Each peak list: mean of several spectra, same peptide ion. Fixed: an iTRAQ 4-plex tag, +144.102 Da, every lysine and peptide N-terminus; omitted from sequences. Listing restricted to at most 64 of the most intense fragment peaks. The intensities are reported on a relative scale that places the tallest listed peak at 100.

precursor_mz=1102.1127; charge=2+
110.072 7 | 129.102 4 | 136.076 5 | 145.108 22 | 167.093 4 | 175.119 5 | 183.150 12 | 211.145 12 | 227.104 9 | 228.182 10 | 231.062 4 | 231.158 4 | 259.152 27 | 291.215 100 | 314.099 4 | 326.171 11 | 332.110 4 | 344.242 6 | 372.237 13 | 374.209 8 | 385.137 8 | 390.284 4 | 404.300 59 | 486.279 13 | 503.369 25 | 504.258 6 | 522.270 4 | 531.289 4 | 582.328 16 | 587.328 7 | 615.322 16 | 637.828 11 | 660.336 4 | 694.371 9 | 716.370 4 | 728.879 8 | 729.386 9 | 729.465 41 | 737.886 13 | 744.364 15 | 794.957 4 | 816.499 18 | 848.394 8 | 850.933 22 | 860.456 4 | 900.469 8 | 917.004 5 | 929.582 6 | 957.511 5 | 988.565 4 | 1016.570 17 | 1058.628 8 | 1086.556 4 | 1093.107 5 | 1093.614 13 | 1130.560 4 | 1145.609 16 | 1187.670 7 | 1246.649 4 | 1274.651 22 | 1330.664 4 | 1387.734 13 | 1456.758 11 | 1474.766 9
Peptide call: NINEEKEELSPEVIK - 99%
Chemical formula: C88[13C]9H163N22[15N]3O32 | Bonds covered: 13 of 14
Peak annotations: y1 = 291.215, y2 = 404.300, y3 = 503.369, y5 = 729.465, y6 = 816.499, y7 = 929.582, y8 = 1058.628, y9 = 1187.670, y11++ = 794.957, b1 = 259.152, b2 = 372.237, b3 = 486.279, b4 = 615.322, b5 = 744.364, b6 = 1016.570, b7 = 1145.609, b8 = 1274.651, b8++ = 637.828, b9 = 1387.734, b9++ = 694.371, b10 = 1474.766, b10++ = 737.886, b12++ = 850.933, b13++ = 900.469, b10-H2O = 1456.758, b10-H2O++ = 728.879, a1 = 231.158, a2 = 344.242, a4 = 587.328, a5 = 716.370, a6 = 988.565, a8 = 1246.649, prec-H2O++ = 1093.107, int(PE) = 227.104, int(PEV) = 326.171, int(EEK) = 531.289, int(EEKE) = 660.336, tag ion = 145.108, b10-H2O++ isotope = 729.386

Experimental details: This one is from Plasmodium falciparum. Note that fragmentation was by HCD.